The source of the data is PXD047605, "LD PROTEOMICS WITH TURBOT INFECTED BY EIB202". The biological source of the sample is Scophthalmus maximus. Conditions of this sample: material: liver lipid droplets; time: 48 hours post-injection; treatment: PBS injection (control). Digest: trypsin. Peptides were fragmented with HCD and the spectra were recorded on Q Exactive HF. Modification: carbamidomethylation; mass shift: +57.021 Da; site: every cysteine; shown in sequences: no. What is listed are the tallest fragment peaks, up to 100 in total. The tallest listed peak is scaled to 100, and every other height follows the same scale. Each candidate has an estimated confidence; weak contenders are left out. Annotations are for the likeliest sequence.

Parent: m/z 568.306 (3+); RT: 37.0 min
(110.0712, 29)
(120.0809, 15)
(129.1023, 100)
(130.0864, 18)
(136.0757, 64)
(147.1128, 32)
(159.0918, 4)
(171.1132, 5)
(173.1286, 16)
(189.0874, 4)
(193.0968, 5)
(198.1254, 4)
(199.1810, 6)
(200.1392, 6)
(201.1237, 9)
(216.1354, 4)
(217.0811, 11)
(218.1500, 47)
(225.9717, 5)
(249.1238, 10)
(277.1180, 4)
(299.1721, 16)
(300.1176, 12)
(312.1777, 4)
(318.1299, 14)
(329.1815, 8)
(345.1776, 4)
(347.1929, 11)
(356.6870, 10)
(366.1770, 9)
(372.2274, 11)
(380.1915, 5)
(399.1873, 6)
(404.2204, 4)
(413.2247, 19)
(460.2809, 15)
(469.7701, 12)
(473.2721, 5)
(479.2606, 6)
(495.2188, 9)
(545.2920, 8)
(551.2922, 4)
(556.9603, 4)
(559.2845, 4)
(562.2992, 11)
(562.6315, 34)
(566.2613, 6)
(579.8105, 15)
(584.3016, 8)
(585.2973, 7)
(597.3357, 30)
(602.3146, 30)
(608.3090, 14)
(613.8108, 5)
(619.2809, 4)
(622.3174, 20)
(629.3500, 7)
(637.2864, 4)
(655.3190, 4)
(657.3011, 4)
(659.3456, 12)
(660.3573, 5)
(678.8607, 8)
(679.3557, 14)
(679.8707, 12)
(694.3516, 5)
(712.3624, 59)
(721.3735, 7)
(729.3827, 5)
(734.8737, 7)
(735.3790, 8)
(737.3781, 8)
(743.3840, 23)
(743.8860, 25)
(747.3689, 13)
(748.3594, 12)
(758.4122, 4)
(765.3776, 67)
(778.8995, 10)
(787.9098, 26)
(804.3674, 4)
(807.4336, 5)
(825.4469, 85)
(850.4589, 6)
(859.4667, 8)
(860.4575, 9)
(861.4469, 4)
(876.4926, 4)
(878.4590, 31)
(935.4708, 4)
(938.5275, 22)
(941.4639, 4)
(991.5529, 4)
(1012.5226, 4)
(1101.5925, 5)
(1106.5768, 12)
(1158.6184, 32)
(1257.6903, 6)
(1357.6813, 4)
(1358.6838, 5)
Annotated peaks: [(147.1128, "y1"), (218.1500, "y2"), (347.1929, "y3"), (460.2809, "y4"), (597.3357, "y5"), (299.1721, "y5++"), (712.3624, "y6"), (356.6870, "y6++"), (825.4469, "y7"), (413.2247, "y7++"), (938.5275, "y8"), (469.7701, "y8++"), (1101.5925, "y9"), (551.2922, "y9++"), (1158.6184, "y10"), (579.8105, "y10++"), (1257.6903, "y11"), (629.3500, "y11++"), (679.8707, "y12++"), (787.9098, "y14++"), (216.1354, "b2"), (345.1776, "b3"), (545.2920, "b5"), (602.3146, "b6"), (765.3776, "b7"), (878.4590, "b8"), (991.5529, "b9"), (1106.5768, "b10"), (622.3174, "b11++"), (678.8607, "b12++"), (743.3840, "b13++"), (778.8995, "b14++"), (129.1023, "y1-H2O"), (130.0864, "y1-NH3"), (200.1392, "y2-H2O"), (201.1237, "y2-NH3"), (329.1815, "y3-H2O"), (694.3516, "y6-H2O"), (807.4336, "y7-H2O"), (404.2204, "y7-H2O++"), (735.3790, "y13-H2O++"), (198.1254, "b2-H2O"), (584.3016, "b6-H2O"), (747.3689, "b7-H2O"), (748.3594, "b7-NH3"), (860.4575, "b8-H2O"), (861.4469, "b8-NH3"), (613.8108, "b11-NH3++"), (734.8737, "b13-NH3++"), (737.3781, "a7"), (562.2992, "precursor-H2O+++"), (562.6315, "precursor-NH3+++"), (189.0874, "int. SE-CO"), (217.0811, "int. SE"), (300.1176, "int. SET-H2O"), (318.1299, "int. SET"), (366.1770, "int. LDH"), (380.1915, "int. HIE"), (479.2606, "int. ILDH"), (495.2188, "int. DHIE"), (110.0712, "imm(H)"), (136.0757, "imm(Y)"), (743.8860, "b13++ iso1")]
Suggested sequence: KSETVGYILDHIEAK
Probability correct: 99%
Competing matches: -
Modifications: none | Chemical formula: C76H123N19O25 | Calculated mass: 1701.8938 Da | Share of listed intensity explained: 83% | Backbone bonds with an ion: 14 of 14 | Precursor neutral mass: 1701.896 Da | Order not fixed by the main ion series: none